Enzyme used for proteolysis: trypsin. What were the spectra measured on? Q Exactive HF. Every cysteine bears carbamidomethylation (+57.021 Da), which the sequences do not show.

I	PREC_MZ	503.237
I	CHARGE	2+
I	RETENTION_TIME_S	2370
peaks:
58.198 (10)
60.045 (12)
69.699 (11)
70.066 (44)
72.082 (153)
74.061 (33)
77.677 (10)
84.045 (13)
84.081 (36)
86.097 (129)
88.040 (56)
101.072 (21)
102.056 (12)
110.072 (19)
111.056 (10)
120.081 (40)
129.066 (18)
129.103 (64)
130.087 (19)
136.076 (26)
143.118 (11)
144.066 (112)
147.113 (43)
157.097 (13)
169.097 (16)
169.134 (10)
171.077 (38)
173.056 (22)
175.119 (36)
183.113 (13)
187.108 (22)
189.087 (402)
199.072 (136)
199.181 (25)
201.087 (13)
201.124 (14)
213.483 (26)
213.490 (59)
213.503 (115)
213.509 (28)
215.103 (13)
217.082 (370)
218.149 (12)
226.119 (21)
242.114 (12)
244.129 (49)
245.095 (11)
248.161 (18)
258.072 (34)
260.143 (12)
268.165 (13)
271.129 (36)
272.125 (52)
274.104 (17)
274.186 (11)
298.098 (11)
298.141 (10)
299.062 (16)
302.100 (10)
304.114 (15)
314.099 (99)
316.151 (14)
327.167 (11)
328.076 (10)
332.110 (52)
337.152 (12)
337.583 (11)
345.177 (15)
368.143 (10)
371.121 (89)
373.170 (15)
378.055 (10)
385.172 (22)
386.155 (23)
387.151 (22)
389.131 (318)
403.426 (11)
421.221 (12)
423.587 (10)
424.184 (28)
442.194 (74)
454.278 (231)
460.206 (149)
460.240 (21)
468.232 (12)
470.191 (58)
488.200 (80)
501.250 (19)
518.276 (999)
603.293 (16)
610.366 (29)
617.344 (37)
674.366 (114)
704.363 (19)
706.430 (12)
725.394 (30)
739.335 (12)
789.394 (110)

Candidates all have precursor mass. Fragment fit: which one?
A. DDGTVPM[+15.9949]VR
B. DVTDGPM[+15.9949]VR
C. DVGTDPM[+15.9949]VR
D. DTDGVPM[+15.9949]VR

The answer is DTDGVPM[+15.9949]VR, option D.

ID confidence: 0.99
Peaks accounted for:
518.276  y4
189.087  a2
217.082  b2
389.131  b4
454.278  y4-CH4SO
72.082  Imm-V
460.206  a5
199.072  b2-H2O
674.366  y6
789.394  y7
314.099  b3-H2O
371.121  b4-H2O
488.200  b5
129.103  internal GV-CO
470.191  b5-H2O
88.040  a1
332.110  b3
272.125  internal DGV
70.066  Imm-P
617.344  y5
175.119  y1
74.061  Imm-T
725.394  y7-CH4SO
610.366  y6-CH4SO
173.056  internal DG
501.250  y4-NH3
274.104  internal TDG
304.114  a3
373.170  internal TDGV
157.097  internal GV
421.221  y3
245.095  internal PM[+15.9949]
274.186  y2